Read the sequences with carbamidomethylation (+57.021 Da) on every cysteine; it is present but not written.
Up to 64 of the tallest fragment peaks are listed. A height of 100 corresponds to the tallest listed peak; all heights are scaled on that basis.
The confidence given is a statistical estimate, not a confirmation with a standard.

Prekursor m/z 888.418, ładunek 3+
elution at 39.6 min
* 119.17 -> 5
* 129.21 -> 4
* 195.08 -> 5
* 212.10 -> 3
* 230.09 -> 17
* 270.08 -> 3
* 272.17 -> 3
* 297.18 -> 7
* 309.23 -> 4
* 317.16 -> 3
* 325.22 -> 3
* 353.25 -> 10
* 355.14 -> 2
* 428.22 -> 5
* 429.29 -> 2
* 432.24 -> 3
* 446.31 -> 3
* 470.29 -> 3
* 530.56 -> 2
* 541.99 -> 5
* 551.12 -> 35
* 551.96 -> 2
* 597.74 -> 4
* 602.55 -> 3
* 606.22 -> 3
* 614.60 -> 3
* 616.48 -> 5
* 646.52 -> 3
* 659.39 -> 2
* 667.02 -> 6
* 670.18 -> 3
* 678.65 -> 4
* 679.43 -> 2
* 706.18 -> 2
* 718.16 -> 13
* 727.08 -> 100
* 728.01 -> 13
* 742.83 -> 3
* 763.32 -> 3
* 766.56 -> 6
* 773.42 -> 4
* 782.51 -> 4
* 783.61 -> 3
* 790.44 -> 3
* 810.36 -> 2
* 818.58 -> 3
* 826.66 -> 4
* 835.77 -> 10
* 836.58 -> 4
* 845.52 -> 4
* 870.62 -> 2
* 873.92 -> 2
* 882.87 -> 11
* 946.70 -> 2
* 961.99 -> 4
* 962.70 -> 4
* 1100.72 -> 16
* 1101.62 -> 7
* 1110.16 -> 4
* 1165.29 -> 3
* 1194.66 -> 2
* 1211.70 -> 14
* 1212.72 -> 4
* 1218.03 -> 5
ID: TQSEPAKPGDEAPPGTPGTGENLCPR [0.99]
Molecular formula: C110H175N33O42S; Explained intensity: 56%; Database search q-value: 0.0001; Observed mass: 2662.232 Da; Residues whose order the peaks leave open: T1-Q2, P5-A12, P13-T16, P17-G18, G20-E21, N22-L23, C24-R26
Fragment assignments:
432.24 y3+
659.39 y5+
845.52 y7+
946.70 y8+
1100.72 y10+
551.12 y10++
727.08 y14++
230.09 b2+
317.16 b3+
446.31 b4+
1211.70 b12+
782.51 b16++
718.16 y14-H2O++
1194.66 b12-NH3+
882.87 prec-H2O+++
1101.62 y10+ isotope
1212.72 b12+ isotope

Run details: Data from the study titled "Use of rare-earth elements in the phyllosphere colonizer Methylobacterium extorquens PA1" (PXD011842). The sample derives from Methylorubrum extorquens PA1. The sample: strain: PA1; material: bacterial cells. Proteolysis: trypsin. Run on Orbitrap Fusion, fragmented with HCD. Expect fragment mass errors of up to 0.5 m/z.